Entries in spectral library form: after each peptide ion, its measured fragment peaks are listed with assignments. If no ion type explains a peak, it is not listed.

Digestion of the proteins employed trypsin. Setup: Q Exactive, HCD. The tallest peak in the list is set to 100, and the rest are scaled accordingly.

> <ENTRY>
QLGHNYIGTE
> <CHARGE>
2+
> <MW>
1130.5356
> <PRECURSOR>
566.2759
      M/Z      Int. annotation
=============================
  84.0451        23 imm. E-H2O
  86.0970        78  imm. L/I
 101.0713         8        a1
 102.0553        22    imm. E
 110.0713        16    imm. H
 130.0497        14    y1-H2O
 131.0816        16 internal GT-CO
 136.0756        19    imm. Y
 148.0604       100        y1
 159.0767        24 internal GT
 195.0880         8 internal GH
 214.1544        15        a2
 231.0974        14    y2-H2O
 249.1078        41        y2
 266.6345         9  b5-H2O++
 288.1188        61    y3-H2O
 306.1281         8        y3
 348.1656        21  b6-H2O++
 357.1725        10      b6++
 419.2077         9        y4
 533.2457        29    b5-NH3
 550.2722         8        b5
 557.2690        14 parent-H2O++
 695.3272        22    b6-H2O
 696.3101        55        y6
 713.3355        20        b6
 808.4058        13    b7-H2O
 809.3961        26    b7-NH3
 826.4105        10        b7
 865.4198         9    b8-H2O
 866.4200        15    b8-NH3
 883.4360        13        b8
Est. probability: 99%